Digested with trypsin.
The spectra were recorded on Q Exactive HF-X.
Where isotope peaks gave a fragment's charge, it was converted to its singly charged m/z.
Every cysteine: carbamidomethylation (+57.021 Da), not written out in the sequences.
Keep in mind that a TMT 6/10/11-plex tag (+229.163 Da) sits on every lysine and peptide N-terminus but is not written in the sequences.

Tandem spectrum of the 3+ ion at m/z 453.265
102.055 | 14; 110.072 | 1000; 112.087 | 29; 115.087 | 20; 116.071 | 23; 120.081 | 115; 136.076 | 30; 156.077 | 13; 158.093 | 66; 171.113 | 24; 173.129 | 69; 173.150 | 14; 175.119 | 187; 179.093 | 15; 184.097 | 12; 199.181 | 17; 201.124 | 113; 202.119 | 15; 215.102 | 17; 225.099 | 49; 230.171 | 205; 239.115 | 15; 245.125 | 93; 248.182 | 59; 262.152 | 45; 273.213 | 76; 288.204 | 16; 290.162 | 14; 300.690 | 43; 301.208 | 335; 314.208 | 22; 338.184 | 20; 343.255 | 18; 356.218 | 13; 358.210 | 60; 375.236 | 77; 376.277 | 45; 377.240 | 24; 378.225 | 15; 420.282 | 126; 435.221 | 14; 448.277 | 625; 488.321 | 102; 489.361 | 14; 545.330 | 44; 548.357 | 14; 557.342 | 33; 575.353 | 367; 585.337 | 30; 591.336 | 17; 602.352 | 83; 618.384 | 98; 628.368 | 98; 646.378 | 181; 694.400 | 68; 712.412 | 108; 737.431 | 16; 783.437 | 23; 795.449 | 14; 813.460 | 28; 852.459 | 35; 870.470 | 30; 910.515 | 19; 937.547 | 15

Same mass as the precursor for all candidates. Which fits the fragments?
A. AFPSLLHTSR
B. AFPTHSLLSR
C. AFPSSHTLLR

Answer: B
b and y ions matched: 7 for A, 14 for B and 7 for C.

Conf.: secure, 99%
Labelled peaks: 110.072 (imm(H)), 112.087 (imm(R-NH3)), 120.081 (imm(F)), 158.093 (y1-NH3), 173.129 (int. SL-CO), 175.119 (y1), 201.124 (int. SL), 225.099 (int. HS), 230.171 (whole tag), 239.115 (int. TH), 245.125 (y2-NH3), 262.152 (y2), 273.213 (a1), 301.208 (b1), 314.208 (int. SLL), 338.184 (int. HSL), 358.210 (y3-NH3), 375.236 (y3), 420.282 (a2), 448.277 (b2), 488.321 (y4), 545.330 (b3), 557.342 (y5-H2O), 575.353 (y5), 618.384 (a4), 628.368 (b4-H2O), 646.378 (b4), 694.400 (y6-H2O), 712.412 (y6), 783.437 (b5), 795.449 (y7-H2O), 813.460 (y7), 852.459 (b6-H2O), 870.470 (b6), 910.515 (y8)